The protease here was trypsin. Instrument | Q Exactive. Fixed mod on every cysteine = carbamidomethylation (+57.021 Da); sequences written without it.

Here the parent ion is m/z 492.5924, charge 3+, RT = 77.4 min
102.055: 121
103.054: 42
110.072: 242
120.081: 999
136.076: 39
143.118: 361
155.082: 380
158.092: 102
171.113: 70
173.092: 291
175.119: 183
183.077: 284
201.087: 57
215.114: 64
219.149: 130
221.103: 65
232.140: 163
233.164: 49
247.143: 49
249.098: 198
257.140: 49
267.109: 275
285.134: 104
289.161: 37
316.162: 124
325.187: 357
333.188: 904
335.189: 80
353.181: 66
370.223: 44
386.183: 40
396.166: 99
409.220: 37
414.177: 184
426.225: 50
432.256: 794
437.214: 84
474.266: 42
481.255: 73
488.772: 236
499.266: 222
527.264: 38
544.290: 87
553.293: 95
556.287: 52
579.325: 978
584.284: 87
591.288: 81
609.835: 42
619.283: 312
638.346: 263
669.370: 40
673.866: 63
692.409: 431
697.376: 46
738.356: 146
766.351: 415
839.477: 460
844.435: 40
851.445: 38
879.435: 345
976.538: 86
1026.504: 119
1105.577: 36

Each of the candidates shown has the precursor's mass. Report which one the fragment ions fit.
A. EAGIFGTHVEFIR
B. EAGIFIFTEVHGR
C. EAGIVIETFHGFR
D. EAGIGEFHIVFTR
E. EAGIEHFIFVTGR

Candidate E: EAGIEHFIFVTGR.

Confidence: near certain, 99%
Assigned peaks:
120.081 → imm(F)
579.325 → y5
333.188 → y3
432.256 → y4
839.477 → y7
692.409 → y6
766.351 → b7-H2O
143.118 → int(GI-CO)
879.435 → b8-H2O
619.283 → b6-H2O
173.092 → a2
183.077 → b2-H2O
267.109 → int(EH)
638.346 → y11^2+
110.072 → imm(H)
488.772 → y8^2+
249.098 → int(EH-H2O)
414.177 → int(EHF)
175.119 → y1
232.140 → y2
219.149 → int(FV-CO)
316.162 → y3-NH3
102.055 → a1
1026.504 → b9-H2O
285.134 → int(HF)
158.092 → y1-NH3
396.166 → int(EHF-H2O)
553.293 → y9^2+
544.290 → y9-H2O^2+
976.538 → y8
437.214 → int(GIEH)
171.113 → int(GI)
353.181 → b4-H2O
215.114 → y2-NH3
673.866 → y12^2+
201.087 → b2
257.140 → int(HF-CO)
247.143 → int(FV)
609.835 → y10^2+
527.264 → int(IEHF)
1105.577 → y9